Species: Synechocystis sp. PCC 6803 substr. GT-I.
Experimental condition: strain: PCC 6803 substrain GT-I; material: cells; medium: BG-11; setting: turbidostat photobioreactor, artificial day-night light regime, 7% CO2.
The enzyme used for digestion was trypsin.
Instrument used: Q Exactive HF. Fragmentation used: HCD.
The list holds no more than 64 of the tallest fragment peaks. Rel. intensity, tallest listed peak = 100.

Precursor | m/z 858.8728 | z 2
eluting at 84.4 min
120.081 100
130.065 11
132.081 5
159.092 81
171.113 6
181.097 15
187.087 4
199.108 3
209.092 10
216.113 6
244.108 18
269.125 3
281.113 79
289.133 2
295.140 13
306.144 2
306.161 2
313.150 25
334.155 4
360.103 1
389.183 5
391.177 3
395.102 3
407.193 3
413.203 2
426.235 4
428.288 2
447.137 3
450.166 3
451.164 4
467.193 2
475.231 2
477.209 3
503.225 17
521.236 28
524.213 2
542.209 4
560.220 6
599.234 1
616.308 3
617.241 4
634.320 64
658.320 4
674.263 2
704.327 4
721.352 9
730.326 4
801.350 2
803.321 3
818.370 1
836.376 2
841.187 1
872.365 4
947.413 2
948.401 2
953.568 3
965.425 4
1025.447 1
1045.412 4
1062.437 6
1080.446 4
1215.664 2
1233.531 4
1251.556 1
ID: [Gln->pyro-Glu]-QPPTNLSDEDIGWFD [0.99]
Mods: cyclisation to pyroglutamate on the N-terminus
Molecular formula: C77H105N17O28
Monoisotopic mass: 1715.7315 Da
Precursor error: -0.3 ppm
Matched intensity: 86%
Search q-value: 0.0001
Precursor neutral mass: 1715.731 Da
Order not shown by the fragments: Q1-P2, F14-D15
Annotated peaks:
  120.081 imm(F)
  159.092 imm(W)
  171.113 int. IG
  181.097 a2
  199.108 int. PT
  209.092 b2
  216.113 int. GW-CO
  244.108 int. GW
  281.113 y2
  295.140 int. PTN-H2O
  306.144 b3
  306.161 int. WF-CO
  313.150 int. PTN
  334.155 int. WF
  360.103 int. DED
  389.183 b4-H2O
  391.177 int. GWF
  407.193 b4
  426.235 int. PTNL
  447.137 int. SDED
  467.193 y3
  503.225 b5-H2O
  521.236 b5
  524.213 y4
  616.308 b6-H2O
  634.320 b6
  704.327 b7-NH3
  721.352 b7
  818.370 b8-H2O
  836.376 b8
  947.413 b9-H2O
  948.401 b9-NH3
  965.425 b9
  1062.437 b10-H2O
  1080.446 b10
  1233.531 b12-NH3